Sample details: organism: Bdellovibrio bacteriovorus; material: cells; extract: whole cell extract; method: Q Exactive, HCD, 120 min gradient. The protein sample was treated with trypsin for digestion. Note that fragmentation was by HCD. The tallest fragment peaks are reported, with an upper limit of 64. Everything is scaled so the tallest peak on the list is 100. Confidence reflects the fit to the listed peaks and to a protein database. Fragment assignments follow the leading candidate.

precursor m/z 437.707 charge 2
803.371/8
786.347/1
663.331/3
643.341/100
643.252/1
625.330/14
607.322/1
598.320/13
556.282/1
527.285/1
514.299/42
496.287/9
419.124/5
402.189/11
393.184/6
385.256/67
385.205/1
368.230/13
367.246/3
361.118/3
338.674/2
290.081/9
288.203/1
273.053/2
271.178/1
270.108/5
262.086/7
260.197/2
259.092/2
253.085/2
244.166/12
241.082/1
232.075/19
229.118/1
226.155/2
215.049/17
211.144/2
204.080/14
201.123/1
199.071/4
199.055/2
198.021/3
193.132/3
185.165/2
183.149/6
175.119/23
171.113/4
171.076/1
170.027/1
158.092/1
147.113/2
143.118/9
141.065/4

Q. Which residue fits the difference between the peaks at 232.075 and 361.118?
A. The gap comes to 129.043. The residue that fits is glutamate (E), residue mass 129.043.

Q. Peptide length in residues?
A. Residues: 7.

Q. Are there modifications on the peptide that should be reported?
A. Yes. Modification list: carbamidomethylation on C2.

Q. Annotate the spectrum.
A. y1 at 175.119, y2 at 288.203, y3 at 385.256, y4 at 514.299, y5 at 643.341, y6 at 803.371, y6(2+) at 402.189, b2 at 232.075, b3 at 361.118, y1-NH3 at 158.092, y2-NH3 at 271.178, y3-H2O at 367.246, y3-NH3 at 368.230, y4-H2O at 496.287, y5-H2O at 625.330, y6-NH3 at 786.347, y6-H2O(2+) at 393.184, a2 at 204.080, int(PI-CO) at 183.149, int(PI) at 211.144, int(EE-H2O) at 241.082, int(EE) at 259.092, int(C(+57.02)E-CO) at 262.086, int(C(+57.02)E) at 290.081, int(C(+57.02)EE) at 419.124

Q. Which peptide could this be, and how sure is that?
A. AC(+57.02)EEPIR
Match probability: 0.99

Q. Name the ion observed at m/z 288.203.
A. Peak at m/z 288.203, assigned y2: the last 2 residues (IR), charge 1+.

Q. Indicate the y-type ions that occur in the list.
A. y1, y2, y3, y4, y5 and y6.